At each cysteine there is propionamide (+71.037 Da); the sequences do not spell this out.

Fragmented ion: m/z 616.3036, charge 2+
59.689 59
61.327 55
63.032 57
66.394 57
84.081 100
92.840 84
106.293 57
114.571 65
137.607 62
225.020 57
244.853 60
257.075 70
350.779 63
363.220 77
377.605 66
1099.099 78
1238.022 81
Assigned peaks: 363.220 -> b3, 84.081 -> immonium K-NH3
Best match: HPKGGECHAPK
Confidence: tentative, 60%
Measured neutral mass: 1230.593 Da

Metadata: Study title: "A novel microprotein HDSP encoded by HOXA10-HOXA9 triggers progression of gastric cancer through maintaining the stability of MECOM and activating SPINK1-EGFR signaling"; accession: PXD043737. Sample: Homo sapiens. Enzyme used for proteolysis: trypsin. Fragmentation: HCD; instrument: Q Exactive HF.